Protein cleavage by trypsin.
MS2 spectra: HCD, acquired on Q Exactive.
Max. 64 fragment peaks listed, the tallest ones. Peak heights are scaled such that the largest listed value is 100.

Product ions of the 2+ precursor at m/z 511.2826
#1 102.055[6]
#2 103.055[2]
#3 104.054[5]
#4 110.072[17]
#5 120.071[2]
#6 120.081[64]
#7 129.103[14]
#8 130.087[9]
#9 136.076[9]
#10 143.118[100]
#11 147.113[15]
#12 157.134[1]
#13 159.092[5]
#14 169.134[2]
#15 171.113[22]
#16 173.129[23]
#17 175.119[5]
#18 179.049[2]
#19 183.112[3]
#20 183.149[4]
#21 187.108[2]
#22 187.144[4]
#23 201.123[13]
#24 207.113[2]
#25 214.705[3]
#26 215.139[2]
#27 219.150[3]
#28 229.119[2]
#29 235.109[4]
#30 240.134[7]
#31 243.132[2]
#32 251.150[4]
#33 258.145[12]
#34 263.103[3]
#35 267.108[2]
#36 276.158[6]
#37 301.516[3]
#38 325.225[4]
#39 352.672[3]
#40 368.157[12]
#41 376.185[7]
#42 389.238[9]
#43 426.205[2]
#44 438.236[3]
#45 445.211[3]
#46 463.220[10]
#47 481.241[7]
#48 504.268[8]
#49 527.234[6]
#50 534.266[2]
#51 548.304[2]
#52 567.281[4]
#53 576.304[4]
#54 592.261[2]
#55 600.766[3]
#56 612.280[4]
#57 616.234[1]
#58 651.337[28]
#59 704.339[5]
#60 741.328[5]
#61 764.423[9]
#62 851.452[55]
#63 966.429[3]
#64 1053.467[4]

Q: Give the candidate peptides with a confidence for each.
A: GISLFDLEK
Estimated probability: 99%

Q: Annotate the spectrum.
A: immonium E at 102.055 | immonium F at 120.081 | y1-H2O at 129.103 | y1-NH3 at 130.087 | a2 at 143.118 | y1 at 147.113 | b2 at 171.113 | internal IS-CO at 173.129 | internal IS-H2O at 183.112 | internal IS at 201.123 | internal LE-CO at 215.139 | internal DL at 229.119 | internal FD-CO at 235.109 | b3-H2O at 240.134 | internal LE at 243.132 | b3 at 258.145 | internal FD at 263.103 | y2 at 276.158 | internal LFD at 376.185 | y3 at 389.238 | internal SLFD at 463.220 | y4 at 504.268 | y5 at 651.337 | y6 at 764.423 | y7 at 851.452

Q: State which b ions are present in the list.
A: b2 and b3.